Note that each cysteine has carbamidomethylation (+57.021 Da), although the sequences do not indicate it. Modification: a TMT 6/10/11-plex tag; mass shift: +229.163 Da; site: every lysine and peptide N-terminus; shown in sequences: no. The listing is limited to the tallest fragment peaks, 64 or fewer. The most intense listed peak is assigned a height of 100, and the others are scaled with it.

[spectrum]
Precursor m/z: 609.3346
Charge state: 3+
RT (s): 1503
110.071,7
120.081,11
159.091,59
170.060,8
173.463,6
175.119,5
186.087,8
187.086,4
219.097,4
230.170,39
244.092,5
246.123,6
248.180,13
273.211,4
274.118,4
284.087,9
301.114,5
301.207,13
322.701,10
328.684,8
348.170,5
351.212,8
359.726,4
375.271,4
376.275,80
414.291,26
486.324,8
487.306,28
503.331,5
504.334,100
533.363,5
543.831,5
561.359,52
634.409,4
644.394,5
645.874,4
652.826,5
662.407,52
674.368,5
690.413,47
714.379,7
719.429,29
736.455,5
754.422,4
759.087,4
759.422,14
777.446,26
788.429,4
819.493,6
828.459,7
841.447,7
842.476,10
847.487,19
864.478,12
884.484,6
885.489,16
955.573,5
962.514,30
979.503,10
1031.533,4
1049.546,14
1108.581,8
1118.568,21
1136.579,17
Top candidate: ALFTGQDSSWQK, 99%
Modified residues: only the fixed ones
Molecular formula: C77[13C]8H130N18[15N]2O24
Calculated monoisotopic mass: 1824.9776 Da
Error: +2.4 ppm
Explained intensity: 78%
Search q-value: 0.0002
Species: Chaetomium thermophilum
Measured neutral mass: 1824.982 Da
Stretches of unproven order: none
Fragment assignments:
| m/z | ion |
|---|---|
| 504.334 | y(2)+ |
| 376.275 | y(1)+ |
| 159.091 | immonium W |
| 561.359 | b(3)+ |
| 662.407 | b(4)+ |
| 690.413 | y(3)+ |
| 230.170 | cleaved tag |
| 962.514 | b(7)+ |
| 719.429 | b(5)+ |
| 487.306 | y(2)-NH3+ |
| 777.446 | y(4)+ |
| 414.291 | b(2)+ |
| 1118.568 | b(9)-H2O+ |
| 847.487 | b(6)+ |
| 1136.579 | b(9)+ |
| 1049.546 | b(8)+ |
| 301.207 | b(1)+ |
| 864.478 | y(5)+ |
| 120.081 | immonium F |
| 979.503 | y(6)+ |
| 486.324 | y(2)-H2O+ |
| 1108.581 | a(9)+ |
| 186.087 | int. GQ |
| 819.493 | a(6)+ |
| 246.123 | int. SW-CO |
| 301.114 | int. GQD |
| 533.363 | a(3)+ |
| 644.394 | b(4)-H2O+ |
| 244.092 | int. QD |
| 1031.533 | b(8)-H2O+ |
| 274.118 | int. SW |
| 634.409 | a(4)+ |
| 273.211 | a(1)+ |

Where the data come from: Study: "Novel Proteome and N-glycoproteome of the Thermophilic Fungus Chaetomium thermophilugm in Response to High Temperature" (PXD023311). Material from Thermochaetoides thermophila was analysed. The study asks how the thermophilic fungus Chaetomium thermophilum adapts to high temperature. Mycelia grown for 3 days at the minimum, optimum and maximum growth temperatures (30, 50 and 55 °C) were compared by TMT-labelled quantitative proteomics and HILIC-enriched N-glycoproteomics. Conditions of this sample: strain: CGMCC 3.17990; material: mycelium; medium: CCM medium; time: 3 days growth; temperature: 30, 50 and 55 °C mixed in one TMT set; fraction: 15. enzyme=trypsin. The fragmentation method was HCD, and the measurements were made on Q Exactive Plus.